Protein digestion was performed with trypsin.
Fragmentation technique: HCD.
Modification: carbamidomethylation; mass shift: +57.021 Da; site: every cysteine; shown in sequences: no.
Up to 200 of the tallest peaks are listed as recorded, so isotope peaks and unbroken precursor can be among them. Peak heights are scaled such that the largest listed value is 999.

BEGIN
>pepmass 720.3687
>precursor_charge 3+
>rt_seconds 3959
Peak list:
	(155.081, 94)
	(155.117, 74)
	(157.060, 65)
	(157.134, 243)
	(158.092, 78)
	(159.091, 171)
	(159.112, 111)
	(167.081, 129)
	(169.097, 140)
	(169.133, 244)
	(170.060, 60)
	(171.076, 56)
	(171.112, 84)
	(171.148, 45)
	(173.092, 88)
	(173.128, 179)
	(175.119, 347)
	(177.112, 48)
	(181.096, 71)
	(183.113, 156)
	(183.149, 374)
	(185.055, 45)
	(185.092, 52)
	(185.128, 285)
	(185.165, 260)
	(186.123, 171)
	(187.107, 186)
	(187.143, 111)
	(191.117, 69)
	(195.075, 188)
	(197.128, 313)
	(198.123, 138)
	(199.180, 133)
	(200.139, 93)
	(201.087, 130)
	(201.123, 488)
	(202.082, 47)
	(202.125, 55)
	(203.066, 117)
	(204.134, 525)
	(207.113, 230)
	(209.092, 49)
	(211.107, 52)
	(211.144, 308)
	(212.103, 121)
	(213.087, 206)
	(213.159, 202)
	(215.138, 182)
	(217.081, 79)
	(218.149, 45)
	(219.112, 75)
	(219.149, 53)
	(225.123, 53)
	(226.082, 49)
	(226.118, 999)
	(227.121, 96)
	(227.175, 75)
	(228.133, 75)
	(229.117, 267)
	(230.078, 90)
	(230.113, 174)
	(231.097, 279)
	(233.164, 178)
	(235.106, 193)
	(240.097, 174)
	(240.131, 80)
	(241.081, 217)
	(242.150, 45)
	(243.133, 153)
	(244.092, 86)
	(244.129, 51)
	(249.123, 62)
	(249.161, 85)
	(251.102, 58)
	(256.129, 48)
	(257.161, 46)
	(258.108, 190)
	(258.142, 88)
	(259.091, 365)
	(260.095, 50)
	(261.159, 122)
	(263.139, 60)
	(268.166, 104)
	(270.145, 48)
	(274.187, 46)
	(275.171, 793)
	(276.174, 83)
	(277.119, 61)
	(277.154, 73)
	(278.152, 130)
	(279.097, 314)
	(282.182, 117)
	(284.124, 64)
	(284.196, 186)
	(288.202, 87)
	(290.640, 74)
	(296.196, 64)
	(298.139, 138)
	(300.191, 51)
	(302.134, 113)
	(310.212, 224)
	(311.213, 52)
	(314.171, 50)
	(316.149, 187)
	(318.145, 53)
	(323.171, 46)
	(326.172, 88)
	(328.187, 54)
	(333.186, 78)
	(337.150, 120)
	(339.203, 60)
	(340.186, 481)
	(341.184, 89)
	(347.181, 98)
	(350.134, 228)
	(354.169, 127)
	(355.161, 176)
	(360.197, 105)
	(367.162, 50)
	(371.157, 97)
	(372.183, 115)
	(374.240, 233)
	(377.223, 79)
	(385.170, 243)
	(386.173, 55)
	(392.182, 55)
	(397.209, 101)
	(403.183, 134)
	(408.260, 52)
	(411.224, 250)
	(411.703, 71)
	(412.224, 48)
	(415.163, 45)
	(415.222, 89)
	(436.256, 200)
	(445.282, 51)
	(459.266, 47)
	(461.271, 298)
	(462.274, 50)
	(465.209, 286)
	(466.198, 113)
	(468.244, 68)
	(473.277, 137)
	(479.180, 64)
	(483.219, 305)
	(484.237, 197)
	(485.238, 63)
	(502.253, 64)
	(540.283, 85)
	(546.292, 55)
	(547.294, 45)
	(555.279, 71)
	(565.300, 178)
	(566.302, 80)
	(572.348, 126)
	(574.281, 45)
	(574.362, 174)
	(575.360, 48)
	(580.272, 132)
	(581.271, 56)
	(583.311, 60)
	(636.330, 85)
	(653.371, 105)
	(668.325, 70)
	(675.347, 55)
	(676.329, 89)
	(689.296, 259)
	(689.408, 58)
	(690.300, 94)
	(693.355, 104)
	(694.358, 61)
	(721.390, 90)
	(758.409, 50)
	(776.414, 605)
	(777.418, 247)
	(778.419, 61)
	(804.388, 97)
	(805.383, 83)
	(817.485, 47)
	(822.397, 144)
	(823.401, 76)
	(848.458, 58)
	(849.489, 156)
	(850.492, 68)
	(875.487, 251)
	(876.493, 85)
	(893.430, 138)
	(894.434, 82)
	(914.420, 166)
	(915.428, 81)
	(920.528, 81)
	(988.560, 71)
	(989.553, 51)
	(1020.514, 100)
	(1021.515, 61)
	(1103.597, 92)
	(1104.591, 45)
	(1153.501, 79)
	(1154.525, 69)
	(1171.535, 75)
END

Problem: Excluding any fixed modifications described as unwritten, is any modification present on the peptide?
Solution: No, nothing to report.

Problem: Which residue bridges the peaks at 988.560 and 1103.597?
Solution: They sit 115.037 apart, and that matches aspartate (D) (residue mass 115.027).

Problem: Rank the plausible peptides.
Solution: QEPQPLEAYDLVSDLSVAGK
Match confidence: 0.99
Lower-ranked matches: -

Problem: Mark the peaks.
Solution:
* 275.17 = y3
* 776.41 = y8
* 204.13 = y2
* 340.19 = internal PLE
* 483.22 = b4
* 461.27 = y5
* 465.21 = b4-H2O
* 875.49 = y9
* 411.22 = internal PLEA
* 777.42 = y8 iso1
* 374.24 = y4
* 350.13 = internal AYD
* 241.08 = b2-NH3
* 436.26 = internal PQPL
* 258.11 = b2
* 316.15 = internal SDL
* 187.11 = y2-NH3
* 565.30 = internal PQPLE
* 355.16 = b3
* 240.10 = b2-H2O
* 230.11 = a2
* 186.12 = y2-H2O
* 822.40 = b7
* 298.14 = internal SDL-H2O
* 893.43 = b8
* 403.18 = internal SDLS
* 580.27 = b5
* 337.15 = b3-H2O
* 282.18 = internal LVS-H2O
* 302.13 = internal VSD
* 693.36 = b6
* 804.39 = b7-H2O
* 1103.60 = y11
* 676.33 = b6-NH3
* 258.14 = y3-NH3
* 636.33 = internal PQPLEA
* 876.49 = y9 iso1
* 276.17 = y3 iso1
* 894.43 = b8 iso1
* 566.30 = internal PQPLE iso1
* 823.40 = b7 iso1
* 1171.54 = b10
* 228.13 = internal VAG
* 988.56 = y10
* 468.24 = internal QPLE
* 284.12 = internal VSD-H2O
* 479.18 = internal EAYD
* 694.36 = b6 iso1
* 778.42 = y8 iso2
* 339.20 = internal QPL
* 581.27 = b5 iso1
* 675.35 = b6-H2O
* 392.18 = internal YDL
* 328.19 = internal DLV
* 300.19 = internal LVS
* 758.41 = y8-H2O
* 462.27 = y5 iso1
* 314.17 = internal LEA
* 412.22 = internal PLEA iso1
* 257.16 = y3-H2O
* 323.17 = internal PQP
* 1104.59 = y11 iso1

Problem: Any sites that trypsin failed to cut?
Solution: No, none.

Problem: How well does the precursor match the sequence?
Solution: A theoretical m/z of 720.3671 puts the error at +2.3 ppm.

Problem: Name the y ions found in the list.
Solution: y2, y3, y4, y5, y8, y9, y10 and y11.